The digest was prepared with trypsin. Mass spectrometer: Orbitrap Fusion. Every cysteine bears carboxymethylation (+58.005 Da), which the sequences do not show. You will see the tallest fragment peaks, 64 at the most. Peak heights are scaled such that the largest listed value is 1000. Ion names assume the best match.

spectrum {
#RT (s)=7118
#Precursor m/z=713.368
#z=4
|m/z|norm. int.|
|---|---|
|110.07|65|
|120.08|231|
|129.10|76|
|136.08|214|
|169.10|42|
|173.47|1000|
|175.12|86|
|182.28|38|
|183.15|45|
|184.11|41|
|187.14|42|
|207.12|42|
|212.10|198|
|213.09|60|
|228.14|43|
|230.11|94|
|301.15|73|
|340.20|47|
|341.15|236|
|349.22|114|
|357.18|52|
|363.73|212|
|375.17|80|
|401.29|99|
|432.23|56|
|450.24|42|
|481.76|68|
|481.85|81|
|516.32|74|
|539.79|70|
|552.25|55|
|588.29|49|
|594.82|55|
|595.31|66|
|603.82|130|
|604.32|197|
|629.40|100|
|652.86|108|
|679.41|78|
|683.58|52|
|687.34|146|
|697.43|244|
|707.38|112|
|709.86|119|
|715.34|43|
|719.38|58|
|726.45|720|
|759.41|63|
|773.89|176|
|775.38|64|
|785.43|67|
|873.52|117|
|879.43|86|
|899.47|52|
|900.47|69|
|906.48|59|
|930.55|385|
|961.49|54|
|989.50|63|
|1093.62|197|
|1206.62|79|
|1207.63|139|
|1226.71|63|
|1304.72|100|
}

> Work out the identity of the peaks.
y1 (175.12), y3 (401.29), y4 (516.32), y5 (629.40), y6 (726.45), y6(2+) (363.73), y7 (873.52), y8 (930.55), y9 (1093.62), y10 (1207.63), y10(2+) (604.32), y11 (1304.72), y11(2+) (652.86), b6 (707.38), b8 (906.48), b10(2+) (539.79), b11 (1206.62), b11(2+) (603.82), b13(2+) (709.86), b14(2+) (773.89), b16(2+) (879.43), b11-18(2+) (594.82), b11-17(2+) (595.31), internal-PN-28 (184.11), internal-PN (212.10), internal-PD (213.09), internal-QT (230.11), internal-AQT (301.15), internal-QPD (341.15), internal-PNY (375.17), internal-PDQPN (552.25), imm(H) (110.07), imm(F) (120.08), imm(Y) (136.08)

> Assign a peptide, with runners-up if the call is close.
HNKDLVAQTAQPDQPNYGFPLDLLR (prob. 0.99)

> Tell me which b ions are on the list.
b6, b8, b10, b11, b13, b14 and b16.

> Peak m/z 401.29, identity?
The ion y3 accounts for m/z 401.29: the last 3 residues (LLR), charge 1+.